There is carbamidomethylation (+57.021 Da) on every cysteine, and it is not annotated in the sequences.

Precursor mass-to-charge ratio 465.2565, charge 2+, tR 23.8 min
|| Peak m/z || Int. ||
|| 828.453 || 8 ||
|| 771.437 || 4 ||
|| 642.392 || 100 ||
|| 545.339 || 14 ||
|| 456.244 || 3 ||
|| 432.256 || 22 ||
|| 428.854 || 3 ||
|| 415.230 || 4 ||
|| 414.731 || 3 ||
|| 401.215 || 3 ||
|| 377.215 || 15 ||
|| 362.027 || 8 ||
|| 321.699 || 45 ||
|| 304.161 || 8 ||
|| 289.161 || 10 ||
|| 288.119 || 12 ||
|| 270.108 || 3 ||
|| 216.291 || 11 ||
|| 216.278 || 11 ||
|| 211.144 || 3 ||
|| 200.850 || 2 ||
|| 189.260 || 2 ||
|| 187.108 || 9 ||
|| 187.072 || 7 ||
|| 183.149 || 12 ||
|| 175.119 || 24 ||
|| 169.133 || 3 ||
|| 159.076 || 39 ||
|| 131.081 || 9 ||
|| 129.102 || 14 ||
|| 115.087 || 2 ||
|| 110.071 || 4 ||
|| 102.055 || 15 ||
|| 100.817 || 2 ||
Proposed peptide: TGEPIKER
P(correct): 99%
Formula: C39H68N12O14; Calculated mass: 928.4978 Da; Bond coverage: 7 of 7; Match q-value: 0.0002; Source protein: DNA-directed RNA polymerase subunit beta (rpoB, B9L7J6); Position in protein: 1247-1254; Order not shown by the fragments: none
Peak assignments:
- y5, 642.39
- y5 2+, 321.70
- b2, 159.08
- y1, 175.12
- y3, 432.26
- y6-H2O 2+, 377.22
- imm. E, 102.06
- y4, 545.34
- PI-CO internal, 183.15
- b3, 288.12
- a2, 131.08
- y7, 828.45
- y2, 304.16
- GE internal, 187.07
- y6, 771.44
- y3-NH3, 415.23
- b3-H2O, 270.11
- y7 2+, 414.73
- PI internal, 211.14

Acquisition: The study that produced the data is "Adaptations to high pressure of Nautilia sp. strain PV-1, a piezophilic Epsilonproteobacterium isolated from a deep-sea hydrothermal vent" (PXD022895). Taxonomy: Nautilia sp. PV-1. Conditions of this sample: strain: PV-1; material: cells; genome: NZ_CP026530. Enzyme: trypsin. Instrument used: Q Exactive HF.